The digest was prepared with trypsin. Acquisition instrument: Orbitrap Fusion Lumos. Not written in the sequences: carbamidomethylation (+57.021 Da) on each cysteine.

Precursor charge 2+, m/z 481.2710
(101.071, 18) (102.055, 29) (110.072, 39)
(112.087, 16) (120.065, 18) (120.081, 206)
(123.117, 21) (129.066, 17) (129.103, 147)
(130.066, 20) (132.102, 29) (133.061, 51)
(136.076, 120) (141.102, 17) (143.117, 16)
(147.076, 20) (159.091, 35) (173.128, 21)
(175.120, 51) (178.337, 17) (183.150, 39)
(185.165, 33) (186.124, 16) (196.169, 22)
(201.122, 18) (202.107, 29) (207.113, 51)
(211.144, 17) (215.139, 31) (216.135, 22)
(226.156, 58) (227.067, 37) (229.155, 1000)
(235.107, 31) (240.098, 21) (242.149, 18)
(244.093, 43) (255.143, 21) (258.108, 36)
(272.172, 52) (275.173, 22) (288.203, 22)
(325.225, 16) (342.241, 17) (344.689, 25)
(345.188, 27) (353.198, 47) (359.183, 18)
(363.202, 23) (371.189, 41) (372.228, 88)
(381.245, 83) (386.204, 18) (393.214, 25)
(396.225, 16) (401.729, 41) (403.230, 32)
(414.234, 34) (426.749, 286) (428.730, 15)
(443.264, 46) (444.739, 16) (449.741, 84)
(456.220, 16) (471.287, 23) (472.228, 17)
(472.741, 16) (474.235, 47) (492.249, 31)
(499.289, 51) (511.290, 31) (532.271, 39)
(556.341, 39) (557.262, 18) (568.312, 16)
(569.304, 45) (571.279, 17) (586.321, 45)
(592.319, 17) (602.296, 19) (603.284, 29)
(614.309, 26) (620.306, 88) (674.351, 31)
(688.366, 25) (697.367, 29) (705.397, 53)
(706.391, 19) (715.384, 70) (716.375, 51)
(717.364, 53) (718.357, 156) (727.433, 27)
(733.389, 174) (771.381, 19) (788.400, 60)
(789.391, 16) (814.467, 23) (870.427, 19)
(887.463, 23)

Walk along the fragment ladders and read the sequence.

Since the precursor at m/z 481.2710 has charge 2+, its neutral mass is 960.527 Da.

Reading from the C-terminal end, the y series starts at water plus a proton (19.018):
y1 132.102: +113.084 = L/I
y2 229.155: +97.053 = P
y3 342.241: +113.086 = L/I
y(n) 727.433: +385.192 = a stretch of undetermined residues
y(n) 814.467: +87.034 = S
From the last y ion to the whole peptide (MH+): 147.07 = F

Reading from the N-terminal end, the b series starts at a proton (1.007):
b2 235.107: +234.100 = a gap consistent with A + Y, or F + S, or H + P
b3 363.202: +128.095 = K
b4 492.249: +129.047 = E
b5 620.306: +128.057 = Q
b6 733.389: +113.083 = L/I
MH+ less water exceeds the last b ion by 210.14, corresponding to a gap consistent with L/I + P

The peptide assignment is FSKEQLPI, for which the calculated mass is 960.528 Da. These steps cannot tell L from I.

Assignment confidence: very high
Peak labels: y2 229.155, Imm-F 120.081, b6 733.389, b5 620.306, b6-H2O 715.384, a6 705.397, a2 207.113, b6-NH3 716.375, KEQL internal 499.289, b4-H2O 474.235, b4 492.249, b2 235.107, y1 132.102, b5-NH3 603.284, Imm-E 102.055, y6 727.433, b3-H2O 345.188, y7 814.467, b3 363.202, b5-H2O 602.296, KEQ internal 386.204, Imm-Q 101.071, y2-H2O 211.144, y3 342.241